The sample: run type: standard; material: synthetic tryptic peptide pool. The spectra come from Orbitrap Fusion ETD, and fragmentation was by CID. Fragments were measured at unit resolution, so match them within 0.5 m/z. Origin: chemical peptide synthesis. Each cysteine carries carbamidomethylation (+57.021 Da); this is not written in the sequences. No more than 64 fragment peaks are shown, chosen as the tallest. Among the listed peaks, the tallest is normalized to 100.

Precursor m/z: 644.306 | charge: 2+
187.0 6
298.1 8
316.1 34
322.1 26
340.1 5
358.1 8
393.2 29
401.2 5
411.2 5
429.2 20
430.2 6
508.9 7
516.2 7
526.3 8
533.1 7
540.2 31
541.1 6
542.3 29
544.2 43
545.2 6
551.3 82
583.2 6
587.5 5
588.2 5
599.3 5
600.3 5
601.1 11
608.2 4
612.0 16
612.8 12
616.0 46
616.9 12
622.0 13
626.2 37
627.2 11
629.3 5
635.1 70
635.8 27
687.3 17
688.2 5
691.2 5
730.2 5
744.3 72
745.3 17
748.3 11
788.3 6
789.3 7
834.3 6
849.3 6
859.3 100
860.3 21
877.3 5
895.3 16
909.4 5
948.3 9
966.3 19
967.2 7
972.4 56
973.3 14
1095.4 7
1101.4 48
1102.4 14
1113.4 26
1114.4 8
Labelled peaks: 859.3 = y7; 551.3 = y9^2; 744.3 = y6; 635.1 = parent-H2O^2; 972.4 = y8; 1101.4 = y9; 544.2 = b5; 316.1 = b3; 540.2 = y4; 393.2 = y3; 542.3 = y9-H2O^2; 322.1 = y2; 1113.4 = b10; 860.3 = y7 13C; 429.2 = b4; 966.3 = b9; 745.3 = y6 13C; 687.3 = y5; 895.3 = b8; 1102.4 = y9 13C; 973.3 = y8 13C; 601.1 = b6; 748.3 = b7; 948.3 = b9-H2O; 1114.4 = b10 13C; 298.1 = b3-H2O; 1095.4 = b10-H2O; 516.2 = a5; 967.2 = b9 13C; 583.2 = b6-H2O; 541.1 = y4 13C; 187.0 = b2; 545.2 = b5 13C; 401.2 = a4; 688.2 = y5 13C; 730.2 = b7-H2O; 411.2 = b4-H2O; 877.3 = b8-H2O
Call: SVELN[Deamidated]GFM[Oxidation]AFR
Confidence: 99%
Calculated mass: 1286.5965 Da
Cleavages seen: 9 of 10
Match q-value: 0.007